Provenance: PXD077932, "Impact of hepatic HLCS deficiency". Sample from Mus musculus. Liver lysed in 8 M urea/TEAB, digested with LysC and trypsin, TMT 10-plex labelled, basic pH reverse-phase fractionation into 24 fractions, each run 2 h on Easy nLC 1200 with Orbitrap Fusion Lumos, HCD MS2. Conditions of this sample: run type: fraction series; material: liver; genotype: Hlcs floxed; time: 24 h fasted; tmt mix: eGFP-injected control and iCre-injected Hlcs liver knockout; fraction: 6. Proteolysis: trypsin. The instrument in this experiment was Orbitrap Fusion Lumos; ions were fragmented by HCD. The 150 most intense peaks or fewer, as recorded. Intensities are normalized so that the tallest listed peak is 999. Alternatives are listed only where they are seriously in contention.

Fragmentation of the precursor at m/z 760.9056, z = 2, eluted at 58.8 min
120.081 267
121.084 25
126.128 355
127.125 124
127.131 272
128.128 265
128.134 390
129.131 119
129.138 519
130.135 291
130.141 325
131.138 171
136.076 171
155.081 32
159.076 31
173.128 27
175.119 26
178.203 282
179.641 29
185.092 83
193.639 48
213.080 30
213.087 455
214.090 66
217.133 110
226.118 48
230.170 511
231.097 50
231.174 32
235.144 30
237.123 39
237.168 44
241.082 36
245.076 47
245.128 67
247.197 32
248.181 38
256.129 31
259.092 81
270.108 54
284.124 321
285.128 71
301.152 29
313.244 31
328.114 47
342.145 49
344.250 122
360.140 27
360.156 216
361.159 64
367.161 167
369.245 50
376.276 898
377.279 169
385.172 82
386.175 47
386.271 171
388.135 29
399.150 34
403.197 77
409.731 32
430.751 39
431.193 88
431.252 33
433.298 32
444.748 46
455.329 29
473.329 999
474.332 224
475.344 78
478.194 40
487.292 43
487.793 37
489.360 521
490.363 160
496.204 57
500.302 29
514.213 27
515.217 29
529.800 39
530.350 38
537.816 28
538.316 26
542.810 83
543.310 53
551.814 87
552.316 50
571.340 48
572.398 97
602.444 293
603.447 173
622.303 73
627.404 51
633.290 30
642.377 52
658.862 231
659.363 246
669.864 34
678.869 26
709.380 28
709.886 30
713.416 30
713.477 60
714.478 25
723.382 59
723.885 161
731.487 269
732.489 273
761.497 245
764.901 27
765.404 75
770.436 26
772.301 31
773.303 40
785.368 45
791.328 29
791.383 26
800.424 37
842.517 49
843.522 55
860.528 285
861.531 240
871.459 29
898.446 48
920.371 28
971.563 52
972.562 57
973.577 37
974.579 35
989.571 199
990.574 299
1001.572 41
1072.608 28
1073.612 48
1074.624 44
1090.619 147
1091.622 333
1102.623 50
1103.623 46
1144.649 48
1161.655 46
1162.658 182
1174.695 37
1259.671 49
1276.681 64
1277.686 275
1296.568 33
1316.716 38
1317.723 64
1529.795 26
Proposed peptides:
1. FPDATEEELLK(tmt) 99%
Monoisotopic mass: 1519.7973 Da
Mass error: -0.4 ppm
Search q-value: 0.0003
Taxon: Mus musculus
Measured neutral mass: 1519.797 Da
Peak labels: 376.276 (y1), 489.360 (y2), 602.444 (y3), 731.487 (y4), 860.528 (y5), 989.571 (y6), 1090.619 (y7), 1161.655 (y8), 1276.681 (y9), 245.128 (b2), 360.156 (b3), 431.193 (b4), 713.477 (y4-H2O), 842.517 (y5-H2O), 971.563 (y6-H2O), 1072.608 (y7-H2O), 342.145 (b3-H2O), 217.133 (a2), 403.197 (a4), 284.124 (int. PDA), 360.140 (int. TEE), 385.172 (int. PDAT), 388.135 (int. EEE), 514.213 (int. PDATE), 120.081 (imm F), 230.170 (whole tag), 126.128 (tag reporter), 127.125 (tag reporter), 127.131 (tag reporter), 128.128 (tag reporter), 128.134 (tag reporter), 129.131 (tag reporter), 129.138 (tag reporter), 130.135 (tag reporter), 130.141 (tag reporter), 131.138 (tag reporter), 121.084 (imm F 13C), 231.174 (whole tag 13C), 285.128 (int. PDA 13C), 361.159 (b3 13C), 377.279 (y1 13C), 386.175 (int. PDAT 13C), 490.363 (y2 13C), 603.447 (y3 13C), 714.478 (y4-H2O 13C), 861.531 (y5 13C), 972.562 (y6-H2O 13C)